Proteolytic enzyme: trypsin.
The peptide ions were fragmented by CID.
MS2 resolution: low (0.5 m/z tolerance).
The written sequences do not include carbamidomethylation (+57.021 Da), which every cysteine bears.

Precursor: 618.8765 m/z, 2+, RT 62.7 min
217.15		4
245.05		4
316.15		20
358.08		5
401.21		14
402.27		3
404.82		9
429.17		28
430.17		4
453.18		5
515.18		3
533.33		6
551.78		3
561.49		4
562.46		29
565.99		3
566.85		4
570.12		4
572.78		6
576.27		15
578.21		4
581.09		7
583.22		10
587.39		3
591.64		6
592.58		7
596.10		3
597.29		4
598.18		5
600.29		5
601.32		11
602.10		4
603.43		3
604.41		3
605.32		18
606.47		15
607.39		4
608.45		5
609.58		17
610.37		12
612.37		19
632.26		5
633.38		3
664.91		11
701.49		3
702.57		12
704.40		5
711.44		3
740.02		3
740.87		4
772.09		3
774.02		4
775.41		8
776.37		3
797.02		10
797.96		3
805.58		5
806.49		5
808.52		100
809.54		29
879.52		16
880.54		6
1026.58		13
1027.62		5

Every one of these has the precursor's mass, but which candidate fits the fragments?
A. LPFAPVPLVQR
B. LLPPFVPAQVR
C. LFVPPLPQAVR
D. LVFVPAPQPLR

Final answer: A, LPFAPVPLVQR.

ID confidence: almost certain
Peak annotations: 402.27 -> y3 | 515.18 -> y4 | 612.37 -> y5 | 711.44 -> y6 | 808.52 -> y7 | 404.82 -> y7 2+ | 879.52 -> y8 | 1026.58 -> y9 | 562.46 -> y10 2+ | 429.17 -> b4 | 704.40 -> b7-H2O | 401.21 -> a4 | 430.17 -> b4 isotope | 809.54 -> y7 isotope | 880.54 -> y8 isotope | 1027.62 -> y9 isotope